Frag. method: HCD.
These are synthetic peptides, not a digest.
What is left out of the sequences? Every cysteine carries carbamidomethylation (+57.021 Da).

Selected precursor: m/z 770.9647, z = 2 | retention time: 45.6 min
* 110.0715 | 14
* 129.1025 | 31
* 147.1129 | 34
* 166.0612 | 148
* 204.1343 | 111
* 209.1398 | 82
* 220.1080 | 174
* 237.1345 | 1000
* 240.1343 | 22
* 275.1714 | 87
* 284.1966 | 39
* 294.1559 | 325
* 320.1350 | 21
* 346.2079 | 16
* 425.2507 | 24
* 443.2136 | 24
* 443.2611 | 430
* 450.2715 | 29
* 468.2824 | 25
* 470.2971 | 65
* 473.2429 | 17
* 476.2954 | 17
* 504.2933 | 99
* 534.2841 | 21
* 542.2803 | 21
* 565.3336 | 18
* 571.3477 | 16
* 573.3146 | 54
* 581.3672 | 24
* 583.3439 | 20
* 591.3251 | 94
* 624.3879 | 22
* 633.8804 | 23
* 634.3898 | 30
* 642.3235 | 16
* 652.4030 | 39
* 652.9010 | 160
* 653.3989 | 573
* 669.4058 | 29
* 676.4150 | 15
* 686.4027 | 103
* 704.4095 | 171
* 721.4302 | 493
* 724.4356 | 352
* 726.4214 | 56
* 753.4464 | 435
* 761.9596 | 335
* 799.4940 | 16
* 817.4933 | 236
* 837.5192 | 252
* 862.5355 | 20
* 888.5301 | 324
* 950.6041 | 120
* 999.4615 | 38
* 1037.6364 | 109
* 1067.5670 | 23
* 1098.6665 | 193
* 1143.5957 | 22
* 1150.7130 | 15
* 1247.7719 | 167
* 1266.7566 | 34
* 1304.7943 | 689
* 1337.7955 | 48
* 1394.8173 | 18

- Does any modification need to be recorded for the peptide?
  No.

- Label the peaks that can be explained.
  imm H 110.0715 | y1-H2O 129.1025 | y1 147.1129 | y2 204.1343 | a2 209.1398 | b2 237.1345 | int PAA 240.1343 | y3 275.1714 | b3 294.1559 | y4 346.2079 | y5 443.2611 | int PLPAA 450.2715 | a5 476.2954 | b5 504.2933 | b6-H2O 573.3146 | b6 591.3251 | y13^2 624.3879 | b13^2 633.8804 | y14^2 652.9010 | y7 653.3989 | b14^2 669.4058 | a7 676.4150 | b7-H2O 686.4027 | b7 704.4095 | y15^2 721.4302 | y8 724.4356 | prec-H2O^2 761.9596 | b8 817.4933 | y9 837.5192 | b9 888.5301 | y10 950.6041 | y11 1037.6364 | b11 1098.6665 | y12 1150.7130 | y13 1247.7719 | b13 1266.7566 | y14 1304.7943 | b14 1337.7955 | b15 1394.8173

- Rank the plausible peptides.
  VHGPLSLLAPLPAAGK
Est. probability: 99%

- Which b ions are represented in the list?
  b2, b3, b5, b6, b7, b8, b9, b11, b13, b14 and b15.

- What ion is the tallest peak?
  The peak at m/z 237.1345 belongs to b2, i.e. the first 2 residues (VH), charge 1+.

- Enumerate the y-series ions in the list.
  y1, y2, y3, y4, y5, y7, y8, y9, y10, y11, y12, y13, y14 and y15.

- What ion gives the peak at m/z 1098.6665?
  The peak at m/z 1098.6665 comes from b11, that is, the first 11 residues (VHGPLSLLAPL), charge 1+.